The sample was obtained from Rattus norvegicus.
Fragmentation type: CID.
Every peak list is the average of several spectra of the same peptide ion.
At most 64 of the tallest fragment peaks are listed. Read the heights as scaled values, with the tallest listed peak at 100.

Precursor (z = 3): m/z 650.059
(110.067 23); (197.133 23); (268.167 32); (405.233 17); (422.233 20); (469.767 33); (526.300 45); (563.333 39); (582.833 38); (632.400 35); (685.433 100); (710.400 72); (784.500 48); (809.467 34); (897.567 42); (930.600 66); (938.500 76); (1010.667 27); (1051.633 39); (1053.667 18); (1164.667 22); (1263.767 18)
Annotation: a1 at 110.067; internal VP at 197.133; internal PVA at 268.167; b8^2+ at 405.233; b9^2+ at 469.767; b10^2+ at 526.300; b6 at 563.333; b11^2+ at 582.833; b12^2+ at 632.400; y7 at 685.433; b7 at 710.400; y8 at 784.500; b8 at 809.467; y9 at 897.567; b9 at 938.500; y10 at 1010.667; b10 at 1051.633; b11 at 1164.667; b12 at 1263.767
First choice: HALAGLFVEILVPVAATVK
Probability correct: 90%
Modifications: none
Theoretical neutral mass: 1947.1557 Da
Cleavages seen: 7 of 18
Order taken from the database: H1-L6, P13-K19